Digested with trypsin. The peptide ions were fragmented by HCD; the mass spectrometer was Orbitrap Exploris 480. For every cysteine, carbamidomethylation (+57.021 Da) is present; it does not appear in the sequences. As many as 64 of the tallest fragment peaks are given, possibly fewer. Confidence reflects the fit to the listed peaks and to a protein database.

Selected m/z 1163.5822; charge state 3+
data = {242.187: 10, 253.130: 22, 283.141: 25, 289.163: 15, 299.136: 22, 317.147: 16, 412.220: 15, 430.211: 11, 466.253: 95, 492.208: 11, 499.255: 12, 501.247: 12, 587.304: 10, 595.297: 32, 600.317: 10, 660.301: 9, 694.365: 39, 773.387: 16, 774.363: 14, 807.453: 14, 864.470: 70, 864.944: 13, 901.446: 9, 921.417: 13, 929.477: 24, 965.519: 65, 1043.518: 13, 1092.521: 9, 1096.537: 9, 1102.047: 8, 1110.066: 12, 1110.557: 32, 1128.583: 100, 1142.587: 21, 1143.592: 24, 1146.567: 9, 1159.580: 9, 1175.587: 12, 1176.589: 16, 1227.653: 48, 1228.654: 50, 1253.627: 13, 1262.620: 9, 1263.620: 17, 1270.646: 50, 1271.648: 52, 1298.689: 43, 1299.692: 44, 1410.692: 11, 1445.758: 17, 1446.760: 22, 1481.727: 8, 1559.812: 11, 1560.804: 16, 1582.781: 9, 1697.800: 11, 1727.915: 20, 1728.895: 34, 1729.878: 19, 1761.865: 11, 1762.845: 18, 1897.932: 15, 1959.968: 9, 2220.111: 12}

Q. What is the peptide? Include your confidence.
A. LKSEEWGVNVQPYSGSPANFAVYTGIVEPHGR
Reliability: 99%

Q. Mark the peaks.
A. b2 = 242.187; int PAN = 283.141; int PANF = 430.211; y4 = 466.253; int PYSGS = 492.208; int PANFA = 501.247; b5 = 587.304; y5 = 595.297; int PANFAV = 600.317; y6 = 694.365; b6 = 773.387; y7 = 807.453; y8 = 864.470; b8 = 929.477; y9 = 965.519; b9 = 1043.518; y10 = 1128.583; b10 = 1142.587; b10+i = 1143.592; y11 = 1227.653; y11+i = 1228.654; b11-NH3 = 1253.627; b23^2 = 1262.620; b11 = 1270.646; b11+i = 1271.648; y12 = 1298.689; y12+i = 1299.692; y13 = 1445.758; y13+i = 1446.760; y14 = 1559.812; y14+i = 1560.804; b16 = 1761.865

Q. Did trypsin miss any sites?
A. It contains 1, located after K2.

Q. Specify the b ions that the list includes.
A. b2, b5, b6, b8, b9, b10, b11, b16 and b23.

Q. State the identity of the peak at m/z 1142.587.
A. The peak at m/z 1142.587 is assigned to b10, which represents the first 10 residues (LKSEEWGVNV), charge 1+.

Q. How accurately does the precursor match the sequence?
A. The expected m/z is 1163.5793, making the error +2.5 ppm.